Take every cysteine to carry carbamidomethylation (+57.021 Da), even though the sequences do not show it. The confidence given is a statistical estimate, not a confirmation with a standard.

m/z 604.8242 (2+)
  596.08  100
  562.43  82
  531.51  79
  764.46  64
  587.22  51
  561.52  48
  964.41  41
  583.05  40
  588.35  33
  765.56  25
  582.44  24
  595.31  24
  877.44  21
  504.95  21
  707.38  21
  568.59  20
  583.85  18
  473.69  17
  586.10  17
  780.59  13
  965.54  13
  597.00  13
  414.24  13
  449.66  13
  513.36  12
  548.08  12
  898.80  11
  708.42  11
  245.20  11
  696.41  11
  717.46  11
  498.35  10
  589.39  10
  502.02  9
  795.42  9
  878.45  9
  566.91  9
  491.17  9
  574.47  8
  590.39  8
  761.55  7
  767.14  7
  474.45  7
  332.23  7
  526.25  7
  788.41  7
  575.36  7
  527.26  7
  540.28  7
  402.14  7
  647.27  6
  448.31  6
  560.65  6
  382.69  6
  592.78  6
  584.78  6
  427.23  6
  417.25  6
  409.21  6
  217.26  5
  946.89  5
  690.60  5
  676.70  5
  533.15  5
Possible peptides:
1. EGGSR[Label:13C(6)]PGGPGGIR[Label:13C(6)] (prob. 40%)
Ion assignments: y6 at 562.43; y12²⁺ at 540.28; b7 at 647.27; parent-H2O²⁺ at 596.08

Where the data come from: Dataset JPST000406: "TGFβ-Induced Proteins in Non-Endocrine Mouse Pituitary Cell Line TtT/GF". The origin of the sample is Mus musculus. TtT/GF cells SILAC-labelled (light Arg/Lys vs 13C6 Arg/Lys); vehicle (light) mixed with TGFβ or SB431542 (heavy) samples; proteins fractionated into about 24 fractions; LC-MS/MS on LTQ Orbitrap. Recorded for this sample: strain: TtT/GF; material: cultured cells; silac mix: vehicle (light) and TGFβ (heavy); fraction: fraction 18. Cleaved with trypsin. Which instrument? LTQ Orbitrap. Low-resolution MS/MS; allow 0.5 m/z on fragment masses.